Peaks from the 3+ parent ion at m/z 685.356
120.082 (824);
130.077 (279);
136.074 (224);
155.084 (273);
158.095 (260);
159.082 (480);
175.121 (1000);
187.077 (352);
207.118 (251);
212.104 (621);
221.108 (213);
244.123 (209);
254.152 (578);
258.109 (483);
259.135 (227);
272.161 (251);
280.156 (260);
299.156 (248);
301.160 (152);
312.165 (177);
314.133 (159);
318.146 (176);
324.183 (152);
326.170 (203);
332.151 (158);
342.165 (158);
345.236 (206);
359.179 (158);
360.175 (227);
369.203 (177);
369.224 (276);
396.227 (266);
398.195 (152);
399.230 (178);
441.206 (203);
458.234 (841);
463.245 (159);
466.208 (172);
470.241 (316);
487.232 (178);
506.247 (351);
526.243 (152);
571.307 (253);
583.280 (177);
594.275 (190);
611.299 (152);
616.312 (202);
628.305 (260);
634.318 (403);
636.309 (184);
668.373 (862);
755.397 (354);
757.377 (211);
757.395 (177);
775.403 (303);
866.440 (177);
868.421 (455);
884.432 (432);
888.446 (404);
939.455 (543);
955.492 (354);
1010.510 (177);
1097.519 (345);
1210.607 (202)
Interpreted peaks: y1 +R 175.121, y4 +PAD 458.234, y6 +PL 668.373, y7 +S 755.397, y8 +E 884.432, y9 +A 955.492, b3 +LTG 272.161, b7 775.403, y1-17 158.095, y4-17 441.206, y4-17^2 221.108, y7-18^2 369.203, y8-18 866.440, b3-18 254.152, b6-17 611.299, b7-18 757.395, int(ESP) 314.133, int(PNLA) 396.227, Imm-F 120.082
Rank 1: LTGINEFPNLAESPLPADR - high, 90%
PTMs: none
Monoisotopic mass: 2053.0480 Da
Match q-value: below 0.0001
Protein match: Methylmalonyl-CoA mutase, N-terminal domain/subunit (Cgl1530, Q8NQA8)
Position in protein: 445-463
Taxon: Corynebacterium glutamicum
Precursor neutral mass: 2053.046 Da
Apparently also in the isolation window: ASLATESWLSAASFQETTR (3+), giving y5 634.318, y7 868.421, y8 939.455, y10 1097.519, y11 1210.607

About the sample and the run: Sample source (organism): Corynebacterium glutamicum ATCC 13032. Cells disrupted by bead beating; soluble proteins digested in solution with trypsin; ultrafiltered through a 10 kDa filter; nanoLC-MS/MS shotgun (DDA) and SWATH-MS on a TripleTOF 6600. Conditions of this sample: strain: ATCC 13032; genotype: wild type; material: cells; medium: glucose minimal medium; time: late exponential phase; treatment: regular iron; dose: 36 µM iron. The digestion used trypsin. Instrument = TripleTOF 6600.